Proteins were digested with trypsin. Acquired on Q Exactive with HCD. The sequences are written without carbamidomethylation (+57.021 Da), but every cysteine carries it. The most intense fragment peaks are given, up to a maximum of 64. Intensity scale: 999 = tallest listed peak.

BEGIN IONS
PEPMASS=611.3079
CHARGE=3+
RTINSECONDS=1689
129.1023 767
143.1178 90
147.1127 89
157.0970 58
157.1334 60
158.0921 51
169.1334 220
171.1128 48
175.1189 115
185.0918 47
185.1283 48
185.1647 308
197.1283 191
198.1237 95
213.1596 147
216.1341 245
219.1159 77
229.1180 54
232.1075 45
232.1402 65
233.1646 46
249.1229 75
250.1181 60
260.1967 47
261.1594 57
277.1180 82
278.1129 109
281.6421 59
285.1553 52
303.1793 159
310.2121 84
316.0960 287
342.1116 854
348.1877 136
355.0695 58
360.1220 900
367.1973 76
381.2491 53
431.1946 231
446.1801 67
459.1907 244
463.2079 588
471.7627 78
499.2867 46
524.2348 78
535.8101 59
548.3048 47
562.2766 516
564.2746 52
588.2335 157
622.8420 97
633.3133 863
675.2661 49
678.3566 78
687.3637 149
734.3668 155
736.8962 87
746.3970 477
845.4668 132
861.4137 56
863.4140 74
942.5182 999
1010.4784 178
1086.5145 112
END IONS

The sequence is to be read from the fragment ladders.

From precursor m/z 611.3079 and charge 3+, the neutral mass comes to 1830.902 Da.

Start at 19.018 (water plus a proton) and follow the y series from the C-terminus:
y1 175.1189: +156.1011 = R
y2 232.1402: +57.0213 = G
y3 303.1793: +71.0391 = A
y4 463.2079: +160.0286 = C(+57.02)
y5 562.2766: +99.0687 = V
y6 633.3133: +71.0367 = A
y7 746.3970: +113.0837 = L/I
y8 845.4668: +99.0698 = V
y9 942.5182: +97.0514 = P
Gap from the last y ion to MH+: 889.39 = residues left unassigned

The b series goes from the N-terminus, and its starting value is a proton (1.007):
b ion 360.1220: +359.1147 = residues left unassigned
b ion 459.1907: +99.0687 = V
b ion 588.2335: +129.0428 = E
b ion 675.2661: +87.0326 = S
b ion 1086.5145: +411.2484 = residues left unassigned

Joining the ladders at b 675.2661 and y 942.5182: 215.13 = tentatively K + S, order unknown

Result: {359.1147}VES{215.13}PVLAVCAGR, incomplete where a mass is shown. L stands for leucine or isoleucine, which have the same mass.

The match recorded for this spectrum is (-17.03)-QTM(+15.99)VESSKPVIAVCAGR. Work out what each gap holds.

Gap 359.1147 -> (-17.03)-QTM(+15.99) (359.115)
Gap 215.13 -> SK (215.127)
The whole peptide comes to 1830.897 Da, against 1830.902 measured.

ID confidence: almost certain, 99%
Assigned peaks: y1 175.12 | y2 232.14 | y3 303.18 | y4 463.21 | y4 2+ 232.11 | y5 562.28 | y5 2+ 281.64 | y6 633.31 | y7 746.40 | y8 845.47 | y9 942.52 | y9 2+ 471.76 | y10 2+ 535.81 | y12 2+ 622.84 | y13 2+ 687.36 | y14 2+ 736.90 | b3 360.12 | b4 459.19 | b5 588.23 | b6 675.27 | b10 1086.51 | y1-NH3 158.09 | y4-NH3 446.18 | y13-H2O 2+ 678.36 | b3-H2O 342.11 | b5-CH4SO 524.23 | a2 185.09 | a4 431.19 | int(AV-CO) 143.12 | int(IA-CO) 157.13 | int(PV-CO) 169.13 | int(AV) 171.11 | int(IA) 185.13 | int(VI-CO) 185.16 | int(PV) 197.13 | int(SK-H2O) 198.12 | int(VI) 213.16 | int(SK) 216.13 | int(VE) 229.12 | int(PVI) 310.21 | int(PVIA) 381.25